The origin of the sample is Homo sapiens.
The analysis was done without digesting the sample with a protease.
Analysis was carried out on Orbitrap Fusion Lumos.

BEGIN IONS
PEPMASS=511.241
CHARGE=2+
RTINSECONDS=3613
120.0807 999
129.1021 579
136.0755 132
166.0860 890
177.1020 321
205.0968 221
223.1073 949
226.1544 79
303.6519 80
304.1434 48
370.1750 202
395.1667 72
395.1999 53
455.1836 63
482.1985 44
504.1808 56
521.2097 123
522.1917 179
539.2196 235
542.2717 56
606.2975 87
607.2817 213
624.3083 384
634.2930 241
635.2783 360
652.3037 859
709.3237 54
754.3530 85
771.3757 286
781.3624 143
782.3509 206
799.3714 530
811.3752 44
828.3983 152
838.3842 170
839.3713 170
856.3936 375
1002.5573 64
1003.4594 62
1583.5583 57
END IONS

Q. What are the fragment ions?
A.
F immonium: 120.0807
y1: 166.0860
y2-H2O: 205.0968
y2: 223.1073
y3: 370.1750
b3: 395.1667
HSGI internal: 395.1999
b4: 482.1985
b5-H2O: 521.2097
b5-NH3: 522.1917
b5: 539.2196
a6: 624.3083
b6-H2O: 634.2930
b6-NH3: 635.2783
b6: 652.3037
a7: 771.3757
b7-H2O: 781.3624
b7-NH3: 782.3509
b7: 799.3714
a8: 828.3983
b8-H2O: 838.3842
b8-NH3: 839.3713
b8: 856.3936

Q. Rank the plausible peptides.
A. QEHSGIFGF - near certain

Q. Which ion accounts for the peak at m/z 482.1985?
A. m/z 482.1985 is due to b4, that is, the first 4 residues (QEHS), charge 1+.